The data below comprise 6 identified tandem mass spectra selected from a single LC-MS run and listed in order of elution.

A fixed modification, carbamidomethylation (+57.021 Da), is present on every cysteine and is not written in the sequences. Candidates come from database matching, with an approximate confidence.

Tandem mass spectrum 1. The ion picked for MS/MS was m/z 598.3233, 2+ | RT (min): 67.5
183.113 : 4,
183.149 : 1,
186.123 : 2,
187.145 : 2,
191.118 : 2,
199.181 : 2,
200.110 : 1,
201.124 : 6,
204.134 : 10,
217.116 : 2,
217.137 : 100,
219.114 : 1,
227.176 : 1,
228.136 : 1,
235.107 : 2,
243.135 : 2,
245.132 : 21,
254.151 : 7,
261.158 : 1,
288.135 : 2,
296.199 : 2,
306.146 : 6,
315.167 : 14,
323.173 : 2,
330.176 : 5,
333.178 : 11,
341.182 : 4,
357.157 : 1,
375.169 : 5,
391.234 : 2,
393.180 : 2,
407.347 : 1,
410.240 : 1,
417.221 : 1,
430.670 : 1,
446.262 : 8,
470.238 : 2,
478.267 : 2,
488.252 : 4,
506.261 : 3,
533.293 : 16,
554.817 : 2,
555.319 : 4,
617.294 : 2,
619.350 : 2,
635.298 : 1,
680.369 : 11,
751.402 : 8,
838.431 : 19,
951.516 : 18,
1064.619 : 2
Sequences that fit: {"MILSAFSLEGK": "99%"}
Mods: none
Precursor error: +0.2 ppm
Marked peaks: 183.113 is int(LS-H2O), 186.123 is y2-H2O, 191.118 is int(AF-CO), 199.181 is int(IL-CO), 201.124 is int(LS), 204.134 is y2, 217.137 is a2, 219.114 is int(AF), 227.176 is int(IL), 235.107 is int(FS), 243.135 is int(LE), 245.132 is b2, 288.135 is int(SAF-H2O), 306.146 is int(SAF), 315.167 is y3-H2O, 333.178 is y3, 393.180 is int(SAFS), 446.262 is y4, 533.293 is y5, 680.369 is y6, 751.402 is y7, 838.431 is y8, 951.516 is y9

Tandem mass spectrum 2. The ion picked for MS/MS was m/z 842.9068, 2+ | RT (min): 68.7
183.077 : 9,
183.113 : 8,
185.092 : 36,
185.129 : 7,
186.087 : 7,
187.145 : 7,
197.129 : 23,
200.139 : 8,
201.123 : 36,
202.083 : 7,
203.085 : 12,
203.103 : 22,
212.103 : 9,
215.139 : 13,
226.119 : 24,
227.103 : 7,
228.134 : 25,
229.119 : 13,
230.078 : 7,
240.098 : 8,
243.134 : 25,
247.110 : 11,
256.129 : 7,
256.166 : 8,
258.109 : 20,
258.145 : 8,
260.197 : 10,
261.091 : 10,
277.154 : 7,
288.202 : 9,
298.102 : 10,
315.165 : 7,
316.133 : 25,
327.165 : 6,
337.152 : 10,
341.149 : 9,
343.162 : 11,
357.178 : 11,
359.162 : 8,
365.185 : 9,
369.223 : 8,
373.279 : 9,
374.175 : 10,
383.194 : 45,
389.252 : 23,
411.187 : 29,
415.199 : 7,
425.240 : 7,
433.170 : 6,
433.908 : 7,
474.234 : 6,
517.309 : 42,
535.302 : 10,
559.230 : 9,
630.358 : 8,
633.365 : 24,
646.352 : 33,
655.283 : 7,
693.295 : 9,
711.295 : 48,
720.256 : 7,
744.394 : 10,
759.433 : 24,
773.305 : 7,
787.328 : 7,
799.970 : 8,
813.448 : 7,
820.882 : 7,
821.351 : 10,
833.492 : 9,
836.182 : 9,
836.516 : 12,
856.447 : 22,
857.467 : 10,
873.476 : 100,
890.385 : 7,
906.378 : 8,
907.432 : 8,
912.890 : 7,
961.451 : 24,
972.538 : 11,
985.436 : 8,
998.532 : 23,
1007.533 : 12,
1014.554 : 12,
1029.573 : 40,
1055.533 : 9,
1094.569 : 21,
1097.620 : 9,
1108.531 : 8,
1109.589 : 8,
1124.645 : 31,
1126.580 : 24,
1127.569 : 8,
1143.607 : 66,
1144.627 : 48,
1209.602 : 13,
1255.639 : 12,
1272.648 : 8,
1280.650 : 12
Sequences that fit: {"TTMAADSSSTVMELLK": "90%"}
Mods: none
Precursor error: -4.1 ppm
Marked peaks: 185.092 is b2-H2O, 203.103 is b2, 260.197 is y2, 316.133 is b3-H2O, 373.279 is y3, 633.365 is y5, 833.492 is y7, 1007.533 is y9, 1094.569 is y10, 1209.602 is y11, 1280.650 is y12

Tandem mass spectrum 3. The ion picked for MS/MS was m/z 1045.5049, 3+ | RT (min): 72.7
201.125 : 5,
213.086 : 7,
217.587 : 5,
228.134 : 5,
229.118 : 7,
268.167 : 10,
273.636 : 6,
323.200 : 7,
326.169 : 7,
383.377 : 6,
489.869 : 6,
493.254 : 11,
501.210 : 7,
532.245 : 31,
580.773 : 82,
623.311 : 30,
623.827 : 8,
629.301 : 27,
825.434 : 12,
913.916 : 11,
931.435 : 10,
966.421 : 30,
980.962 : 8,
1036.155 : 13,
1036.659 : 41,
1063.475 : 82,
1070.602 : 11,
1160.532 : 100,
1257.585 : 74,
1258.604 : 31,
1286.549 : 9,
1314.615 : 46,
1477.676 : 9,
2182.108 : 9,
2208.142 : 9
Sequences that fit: {"KAFDLGITHFDLANNYGPPPGSAEENFGR": "90%"}
Mods: none
Precursor error: +1.1 ppm
Marked peaks: 201.125 is int(DL-CO), 229.118 is int(DL), 493.254 is y4, 501.210 is int(THFD), 532.245 is y10(2+), 580.773 is y11(2+), 623.311 is b11(2+), 629.301 is y12(2+), 966.421 is y9, 1063.475 is y10, 1160.532 is y11, 1257.585 is y12, 1314.615 is y13, 1477.676 is y14

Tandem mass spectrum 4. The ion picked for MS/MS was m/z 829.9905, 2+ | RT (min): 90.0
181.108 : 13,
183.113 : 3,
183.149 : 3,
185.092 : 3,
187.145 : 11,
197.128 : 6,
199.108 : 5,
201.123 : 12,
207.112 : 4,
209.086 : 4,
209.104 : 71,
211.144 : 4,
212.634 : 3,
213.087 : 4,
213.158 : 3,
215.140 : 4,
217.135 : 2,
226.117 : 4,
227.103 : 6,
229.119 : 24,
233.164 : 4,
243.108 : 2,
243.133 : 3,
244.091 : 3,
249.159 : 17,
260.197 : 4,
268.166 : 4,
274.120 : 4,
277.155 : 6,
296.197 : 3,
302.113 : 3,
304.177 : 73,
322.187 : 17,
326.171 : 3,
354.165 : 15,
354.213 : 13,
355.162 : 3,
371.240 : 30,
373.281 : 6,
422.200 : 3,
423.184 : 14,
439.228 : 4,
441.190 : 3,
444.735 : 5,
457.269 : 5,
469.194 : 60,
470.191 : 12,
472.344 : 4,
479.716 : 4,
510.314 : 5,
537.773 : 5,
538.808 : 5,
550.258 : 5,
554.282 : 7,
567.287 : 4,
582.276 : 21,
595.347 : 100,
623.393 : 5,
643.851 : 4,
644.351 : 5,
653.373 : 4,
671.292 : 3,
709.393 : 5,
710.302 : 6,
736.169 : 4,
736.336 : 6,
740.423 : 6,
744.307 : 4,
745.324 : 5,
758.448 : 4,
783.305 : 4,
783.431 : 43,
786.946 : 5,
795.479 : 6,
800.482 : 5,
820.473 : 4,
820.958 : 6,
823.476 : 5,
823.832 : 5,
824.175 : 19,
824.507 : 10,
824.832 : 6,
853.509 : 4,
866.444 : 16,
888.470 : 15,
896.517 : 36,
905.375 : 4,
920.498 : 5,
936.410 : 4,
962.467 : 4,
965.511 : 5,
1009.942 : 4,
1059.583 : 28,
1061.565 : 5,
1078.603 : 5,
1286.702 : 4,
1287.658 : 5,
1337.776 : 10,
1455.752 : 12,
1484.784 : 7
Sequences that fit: {"HALPGLGNQWLVLLK": "98%"}
Mods: none
Precursor error: -0.2 ppm
Marked peaks: 181.108 is a2, 209.104 is b2, 260.197 is y2, 268.166 is int(LPG), 304.177 is b3-H2O, 322.187 is b3, 373.281 is y3, 439.228 is int(PGLGN), 444.735 is b9(2+), 472.344 is y4, 537.773 is b10(2+), 567.287 is int(PGLGNQ), 643.851 is b12(2+), 644.351 is b12(2+) iso1, 888.470 is b9, 1286.702 is b12, 1337.776 is y12

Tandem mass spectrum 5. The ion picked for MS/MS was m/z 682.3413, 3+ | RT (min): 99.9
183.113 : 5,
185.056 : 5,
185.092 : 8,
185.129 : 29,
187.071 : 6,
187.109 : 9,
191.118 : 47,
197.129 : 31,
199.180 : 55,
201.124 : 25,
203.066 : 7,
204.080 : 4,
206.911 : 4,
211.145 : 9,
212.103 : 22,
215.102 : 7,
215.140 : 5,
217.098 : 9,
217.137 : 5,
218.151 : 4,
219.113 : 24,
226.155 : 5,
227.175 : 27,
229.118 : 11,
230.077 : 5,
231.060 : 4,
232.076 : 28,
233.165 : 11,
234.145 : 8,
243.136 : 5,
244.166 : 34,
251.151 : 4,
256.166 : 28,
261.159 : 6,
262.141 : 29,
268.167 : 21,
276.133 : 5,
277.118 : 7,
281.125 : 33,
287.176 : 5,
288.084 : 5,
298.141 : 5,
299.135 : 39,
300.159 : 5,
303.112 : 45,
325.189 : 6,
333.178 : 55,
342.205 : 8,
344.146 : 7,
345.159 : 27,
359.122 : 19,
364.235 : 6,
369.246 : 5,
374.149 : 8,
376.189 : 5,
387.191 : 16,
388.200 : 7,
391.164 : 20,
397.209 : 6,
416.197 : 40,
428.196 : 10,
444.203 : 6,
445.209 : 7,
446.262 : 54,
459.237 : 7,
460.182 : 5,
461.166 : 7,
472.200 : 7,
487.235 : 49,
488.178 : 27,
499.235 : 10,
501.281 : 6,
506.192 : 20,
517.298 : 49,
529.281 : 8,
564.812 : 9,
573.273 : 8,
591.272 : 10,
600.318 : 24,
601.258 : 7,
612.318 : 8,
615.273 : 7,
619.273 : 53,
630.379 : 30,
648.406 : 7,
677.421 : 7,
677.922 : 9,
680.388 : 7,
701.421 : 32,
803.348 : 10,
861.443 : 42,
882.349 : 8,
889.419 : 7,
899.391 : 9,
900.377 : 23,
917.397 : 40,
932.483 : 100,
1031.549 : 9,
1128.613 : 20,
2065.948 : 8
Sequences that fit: {"FAGDDLPSNPVACALAIADK": "99%"}
Mods: only the fixed ones
Precursor error: +4.2 ppm
Marked peaks: 185.092 is int(PS), 185.129 is int(AL), 187.071 is int(AD), 191.118 is a2, 197.129 is int(PV), 201.124 is int(DL-CO), 203.066 is int(DD-CO), 204.080 is int(AC-CO), 211.145 is int(LP), 212.103 is int(NP), 219.113 is b2, 229.118 is int(DL), 231.060 is int(DD), 232.076 is int(AC), 256.166 is int(ALA), 262.141 is y2, 268.167 is int(PVA), 276.133 is b3, 281.125 is int(PSN-H2O), 288.084 is int(GDD), 299.135 is int(PSN), 303.112 is int(ACA), 333.178 is y3, 342.205 is y7-H2O(2+), 344.146 is int(DDL), 345.159 is int(CAL), 359.122 is int(AGDD), 391.164 is b4, 416.197 is int(ACAL), 428.196 is int(PVAC), 446.262 is y4, 488.178 is b5-H2O, 499.235 is int(PVACA), 506.192 is b5, 517.298 is y5, 564.812 is y11(2+), 601.258 is b6-H2O, 612.318 is int(PVACAL), 619.273 is b6, 630.379 is y6, 701.421 is y7, 803.348 is b8, 861.443 is y8, 899.391 is b9-H2O, 900.377 is b9-NH3, 917.397 is b9, 932.483 is y9, 1031.549 is y10, 1128.613 is y11

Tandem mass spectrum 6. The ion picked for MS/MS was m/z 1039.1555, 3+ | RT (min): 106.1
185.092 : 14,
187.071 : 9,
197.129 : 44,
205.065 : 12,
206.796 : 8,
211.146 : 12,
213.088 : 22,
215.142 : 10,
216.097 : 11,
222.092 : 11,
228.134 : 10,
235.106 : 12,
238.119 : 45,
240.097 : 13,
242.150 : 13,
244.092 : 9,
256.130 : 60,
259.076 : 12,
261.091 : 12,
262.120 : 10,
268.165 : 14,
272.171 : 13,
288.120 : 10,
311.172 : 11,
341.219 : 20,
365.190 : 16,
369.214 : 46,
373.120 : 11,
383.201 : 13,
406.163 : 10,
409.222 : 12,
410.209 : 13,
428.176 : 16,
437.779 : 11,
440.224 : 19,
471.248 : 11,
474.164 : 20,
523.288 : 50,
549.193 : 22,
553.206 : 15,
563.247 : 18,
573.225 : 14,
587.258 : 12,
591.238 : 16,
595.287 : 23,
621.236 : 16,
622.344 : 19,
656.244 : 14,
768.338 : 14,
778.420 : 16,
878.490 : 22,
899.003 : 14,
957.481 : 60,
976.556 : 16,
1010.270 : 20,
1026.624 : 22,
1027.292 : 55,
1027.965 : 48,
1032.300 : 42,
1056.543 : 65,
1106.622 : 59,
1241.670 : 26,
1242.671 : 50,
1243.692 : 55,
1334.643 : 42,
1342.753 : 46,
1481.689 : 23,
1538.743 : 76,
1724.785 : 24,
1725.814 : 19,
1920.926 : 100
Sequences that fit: {"TGEM[Oxidation]GYPSALTAPVWGFYDVSFKGESFR": "90%"}
Mods: oxidation on M4
Precursor error: +0.4 ppm
Marked peaks: 238.119 is int(PSA-H2O), 256.130 is int(PSA), 268.165 is int(APV), 288.120 is b3, 369.214 is int(PSAL), 409.222 is y3, 428.176 is b5-CH4SO, 474.164 is b5-H2O, 591.238 is b6-CH4SO, 595.287 is y5, 957.481 is y8, 1056.543 is y9, 1334.643 is y11, 1481.689 is y12, 1538.743 is y13, 1724.785 is y14, 1920.926 is y16

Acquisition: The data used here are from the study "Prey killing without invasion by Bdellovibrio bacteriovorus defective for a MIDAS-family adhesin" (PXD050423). Sample conditions: organism: Escherichia coli prey with Bdellovibrio bacteriovorus predator; strain: B. bacteriovorus HD100 Δbd0875 on E. coli S17-1; material: empty bdelloplasts enriched by Percoll gradient; genotype: predator deletion of bd0875 (MIDAS adhesin). Digestion protease: trypsin. The fragmentation method was HCD, and the measurements were made on Q Exactive.